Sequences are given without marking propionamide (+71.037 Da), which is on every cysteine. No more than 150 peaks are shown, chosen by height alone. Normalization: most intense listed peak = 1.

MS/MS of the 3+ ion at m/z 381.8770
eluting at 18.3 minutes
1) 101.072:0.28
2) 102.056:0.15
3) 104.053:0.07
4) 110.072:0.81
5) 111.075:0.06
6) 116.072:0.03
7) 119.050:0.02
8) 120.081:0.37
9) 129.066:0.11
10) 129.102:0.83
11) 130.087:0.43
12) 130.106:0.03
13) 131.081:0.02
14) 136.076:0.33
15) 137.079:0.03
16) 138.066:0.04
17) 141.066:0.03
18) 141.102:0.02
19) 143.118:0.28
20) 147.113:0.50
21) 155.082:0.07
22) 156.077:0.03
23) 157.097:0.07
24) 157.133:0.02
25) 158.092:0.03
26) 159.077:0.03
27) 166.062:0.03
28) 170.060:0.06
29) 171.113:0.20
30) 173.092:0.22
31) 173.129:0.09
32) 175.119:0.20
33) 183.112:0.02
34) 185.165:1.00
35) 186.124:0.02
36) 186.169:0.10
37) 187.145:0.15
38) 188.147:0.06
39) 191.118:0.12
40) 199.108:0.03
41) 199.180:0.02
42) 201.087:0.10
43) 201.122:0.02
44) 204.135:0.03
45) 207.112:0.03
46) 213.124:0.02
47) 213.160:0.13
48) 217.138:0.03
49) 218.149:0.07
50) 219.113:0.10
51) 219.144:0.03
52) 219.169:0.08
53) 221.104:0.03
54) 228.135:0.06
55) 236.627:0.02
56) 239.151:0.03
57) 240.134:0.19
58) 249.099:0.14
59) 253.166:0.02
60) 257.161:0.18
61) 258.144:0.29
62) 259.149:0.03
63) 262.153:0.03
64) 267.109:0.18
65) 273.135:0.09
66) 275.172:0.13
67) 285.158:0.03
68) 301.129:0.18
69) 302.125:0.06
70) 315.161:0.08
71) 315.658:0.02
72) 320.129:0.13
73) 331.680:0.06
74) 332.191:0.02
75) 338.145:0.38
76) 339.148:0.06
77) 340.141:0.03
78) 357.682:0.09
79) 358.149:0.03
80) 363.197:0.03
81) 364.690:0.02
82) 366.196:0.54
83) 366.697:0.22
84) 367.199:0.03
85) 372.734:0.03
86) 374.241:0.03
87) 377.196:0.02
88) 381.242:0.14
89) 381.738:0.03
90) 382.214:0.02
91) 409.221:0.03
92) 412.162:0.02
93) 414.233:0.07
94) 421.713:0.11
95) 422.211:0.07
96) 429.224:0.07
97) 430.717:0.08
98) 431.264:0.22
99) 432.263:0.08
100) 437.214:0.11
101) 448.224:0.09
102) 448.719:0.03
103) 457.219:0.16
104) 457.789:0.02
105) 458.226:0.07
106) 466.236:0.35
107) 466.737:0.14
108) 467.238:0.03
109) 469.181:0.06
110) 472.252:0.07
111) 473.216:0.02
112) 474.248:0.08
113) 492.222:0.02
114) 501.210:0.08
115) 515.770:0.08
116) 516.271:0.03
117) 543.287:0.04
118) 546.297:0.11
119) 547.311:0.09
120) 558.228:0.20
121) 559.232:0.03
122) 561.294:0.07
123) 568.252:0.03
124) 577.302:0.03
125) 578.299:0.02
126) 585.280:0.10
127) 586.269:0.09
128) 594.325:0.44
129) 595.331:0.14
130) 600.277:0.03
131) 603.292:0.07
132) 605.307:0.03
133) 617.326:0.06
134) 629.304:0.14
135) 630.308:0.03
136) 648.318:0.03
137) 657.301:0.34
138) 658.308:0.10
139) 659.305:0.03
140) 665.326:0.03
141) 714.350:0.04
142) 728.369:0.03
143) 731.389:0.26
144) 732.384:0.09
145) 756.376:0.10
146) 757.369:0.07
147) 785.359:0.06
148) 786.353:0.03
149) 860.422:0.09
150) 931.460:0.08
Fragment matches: 147.113 [y1] | 275.172 [y2] | 374.241 [y3] | 431.264 [y4] | 594.325 [y5] | 731.389 [y6] | 366.196 [y6^2+] | 860.422 [y7] | 430.717 [y7^2+] | 931.460 [y8] | 466.236 [y8^2+] | 515.770 [y9^2+] | 213.160 [b2] | 129.102 [y1-H2O] | 130.087 [y1-NH3] | 257.161 [y2-H2O] | 258.144 [y2-NH3] | 414.233 [y4-NH3] | 577.302 [y5-NH3] | 357.682 [y6-NH3^2+] | 421.713 [y7-H2O^2+] | 185.165 [a2] | 143.118 [int VA-CO] | 157.097 [int GV] | 171.113 [int VA] | 173.092 [int AE-CO] | 201.087 [int AE] | 228.135 [int VQ] | 249.099 [int EH-H2O] | 267.109 [int EH] | 273.135 [int HY-CO] | 285.158 [int GVQ] | 301.129 [int HY] | 338.145 [int AEH] | 358.149 [int HYG] | 437.214 [int VAEH] | 457.219 [int HYGV] | 501.210 [int AEHY] | 101.072 [imm. Q] | 102.056 [imm. E] | 110.072 [imm. H] | 136.076 [imm. Y] | 111.075 [imm. H 13C] | 130.106 [y1-H2O 13C] | 137.079 [imm. Y 13C] | 186.169 [a2 13C] | 259.149 [y2-NH3 13C] | 339.148 [int AEH 13C] | 366.697 [y6^2+ 13C] | 367.199 [y6^2+ 13C2] | 422.211 [y7-H2O^2+ 13C] | 432.263 [y4 13C] | 458.226 [int HYGV 13C] | 466.737 [y8^2+ 13C] | 467.238 [y8^2+ 13C2] | 516.271 [y9^2+ 13C] | 595.331 [y5 13C]
Shortlist:
1. LVAEHYGVQK, probability 0.99
Modifications: none | Measured neutral mass: 1142.609 Da

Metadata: The peptides result from digestion with trypsin. Which instrument? Q Exactive.